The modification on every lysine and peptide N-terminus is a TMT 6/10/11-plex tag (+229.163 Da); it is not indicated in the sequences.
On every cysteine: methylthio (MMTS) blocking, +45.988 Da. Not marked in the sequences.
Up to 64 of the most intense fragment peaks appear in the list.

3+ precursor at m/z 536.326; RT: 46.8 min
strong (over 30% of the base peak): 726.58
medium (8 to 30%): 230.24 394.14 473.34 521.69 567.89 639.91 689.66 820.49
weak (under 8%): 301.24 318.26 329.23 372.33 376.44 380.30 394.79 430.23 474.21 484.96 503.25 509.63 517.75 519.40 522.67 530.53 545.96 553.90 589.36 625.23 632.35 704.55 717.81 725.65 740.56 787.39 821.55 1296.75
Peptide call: VTKPCTPK
Reliability: confident
Also possible: none
Bonds covered: 5 of 7
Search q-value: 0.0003
Protein match: Midkine (MDK, P21741)
Protein positions: 122-129
Taxon: Homo sapiens
Labelled peaks: a1+ at 301.24, b1+ at 329.23, b3++ at 394.14, b2+ at 430.23, y2+ at 473.34, y2+ 13C at 474.21, b5++ at 517.75, prec-H2O+++ at 530.53, b6++ at 567.89, y6++ at 589.36, y7++ at 639.91, y5+ at 820.49, y5+ 13C at 821.55

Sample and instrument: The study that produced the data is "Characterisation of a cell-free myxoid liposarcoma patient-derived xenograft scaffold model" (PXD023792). organism=Homo sapiens. Conditions of this sample: material: decellularised tumour scaffold; clinical group: myxoid liposarcoma. Enzymatic digestion was performed using trypsin. Data were collected with CID fragmentation on Orbitrap Fusion. MS2 resolution: low (0.5 m/z tolerance).